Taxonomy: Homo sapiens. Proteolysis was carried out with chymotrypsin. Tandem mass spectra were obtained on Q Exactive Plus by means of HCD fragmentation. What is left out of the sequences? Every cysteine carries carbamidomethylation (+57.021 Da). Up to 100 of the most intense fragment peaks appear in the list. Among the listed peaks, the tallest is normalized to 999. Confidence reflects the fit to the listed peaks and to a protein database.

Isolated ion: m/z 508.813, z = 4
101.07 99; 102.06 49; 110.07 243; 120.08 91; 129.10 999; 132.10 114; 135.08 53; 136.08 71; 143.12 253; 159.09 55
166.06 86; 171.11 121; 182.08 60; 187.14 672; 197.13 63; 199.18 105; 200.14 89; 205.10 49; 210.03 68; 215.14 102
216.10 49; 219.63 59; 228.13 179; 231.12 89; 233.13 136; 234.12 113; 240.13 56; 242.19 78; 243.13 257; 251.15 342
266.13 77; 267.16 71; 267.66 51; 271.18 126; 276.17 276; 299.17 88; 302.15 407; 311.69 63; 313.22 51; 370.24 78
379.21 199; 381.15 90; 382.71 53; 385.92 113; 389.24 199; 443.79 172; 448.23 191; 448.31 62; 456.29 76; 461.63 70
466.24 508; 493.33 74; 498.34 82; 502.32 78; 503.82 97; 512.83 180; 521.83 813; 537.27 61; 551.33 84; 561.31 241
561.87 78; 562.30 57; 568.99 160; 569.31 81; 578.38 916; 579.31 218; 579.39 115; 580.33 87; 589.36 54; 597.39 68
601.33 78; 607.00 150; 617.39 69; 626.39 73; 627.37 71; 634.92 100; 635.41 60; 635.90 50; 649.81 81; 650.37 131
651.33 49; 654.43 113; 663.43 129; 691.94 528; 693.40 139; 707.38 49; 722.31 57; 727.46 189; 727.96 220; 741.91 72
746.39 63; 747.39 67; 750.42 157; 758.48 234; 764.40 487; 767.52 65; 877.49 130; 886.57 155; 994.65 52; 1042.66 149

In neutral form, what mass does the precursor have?
By the relation M = (m/z − 1.00728) × 4, M is 2031.223 Da.

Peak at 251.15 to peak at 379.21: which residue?
The spacing comes out at 128.06. That corresponds to glutamine (Q), residue mass 128.06.

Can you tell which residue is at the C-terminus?
Leucine or isoleucine [L/I].

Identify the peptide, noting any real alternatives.
IHQSLAGGIIGVKGAKIKEL
Confidence in the match: very high

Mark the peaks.
132.10: y1, 389.24: y3, 502.32: y4, 758.48: y7, 886.57: y8, 443.79: y8++, 493.33: y9++, 1042.66: y10, 521.83: y10++, 578.38: y11++, 385.92: y11+++, 634.92: y12++, 663.43: y13++, 691.94: y14++, 461.63: y14+++, 727.46: y15++, 251.15: b2, 379.21: b3, 466.24: b4, 650.37: b6, 707.38: b7, 764.40: b8, 382.71: b8++, 877.49: b9, 243.13: y2-H2O, 512.83: y10-H2O++, 448.23: b4-H2O, 561.31: b5-H2O, 562.30: b5-NH3, 746.39: b8-H2O, 693.40: b15-NH3++, 143.12: int(GI-CO), 171.11: int(GI), 200.14: int(AK), 216.10: int(QS), 228.13: int(GGI), 242.19: int(KI), 266.13: int(HQ), 299.17: int(LAGG), 313.22: int(AKI), 370.24: int(GAKI), 101.07: Imm-Q, 102.06: Imm-E, 110.07: Imm-H, 727.96: y15++ iso1

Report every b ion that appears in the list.
b2, b3, b4, b6, b7, b8 and b9.

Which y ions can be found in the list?
y1, y3, y4, y7, y8, y9, y10, y11, y12, y13, y14 and y15.